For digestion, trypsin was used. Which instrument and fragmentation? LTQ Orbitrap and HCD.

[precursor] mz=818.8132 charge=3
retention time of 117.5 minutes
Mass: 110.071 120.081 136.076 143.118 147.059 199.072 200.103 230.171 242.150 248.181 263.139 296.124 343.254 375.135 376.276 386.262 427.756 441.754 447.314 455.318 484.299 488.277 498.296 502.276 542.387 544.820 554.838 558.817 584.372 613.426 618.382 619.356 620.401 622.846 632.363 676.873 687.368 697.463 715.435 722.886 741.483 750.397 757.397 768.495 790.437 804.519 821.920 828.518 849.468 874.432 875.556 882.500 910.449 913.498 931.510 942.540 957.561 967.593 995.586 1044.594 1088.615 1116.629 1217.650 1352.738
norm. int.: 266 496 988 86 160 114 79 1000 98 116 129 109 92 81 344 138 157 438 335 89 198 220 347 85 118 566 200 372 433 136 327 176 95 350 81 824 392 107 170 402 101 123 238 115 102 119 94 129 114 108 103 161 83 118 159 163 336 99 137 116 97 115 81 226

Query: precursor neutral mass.
Evaluating 3 × (m/z − 1.00728) gives 2453.418 Da.

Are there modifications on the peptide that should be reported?
Yes, a TMT 6/10/11-plex tag on the N-terminus and a TMT 6/10/11-plex tag on K16.

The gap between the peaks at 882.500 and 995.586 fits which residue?
The gap is 113.086, which matches leucine or isoleucine (L/I), residue mass 113.084.

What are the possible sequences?
* (tmt)-RPEAAQLLEDVQAALK(tmt)PF (confident, 99%)

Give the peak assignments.
263.139 (y2), 620.401 (y3), 804.519 (y5), 875.556 (y6), 882.500 (b6), 441.754 (b6^2), 995.586 (b7), 498.296 (b7^2), 554.838 (b8^2), 619.356 (b9^2), 1352.738 (b10), 676.873 (b10^2), 790.437 (b12^2), 584.372 (a3), 967.593 (a7), 542.387 (int. ALK(tmt)), 613.426 (int. AALK(tmt)), 120.081 (immonium F), 230.171 (whole tag)

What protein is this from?
Cysteine--tRNA ligase, cytoplasmic (CARS1, P49589), residues 119 to 136.

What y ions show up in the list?
y2, y3, y5 and y6.

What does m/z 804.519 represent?
The ion observed at m/z 804.519 is y5. It represents the last 5 residues (ALKPF), charge 1+.

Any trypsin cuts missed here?
No missed sites.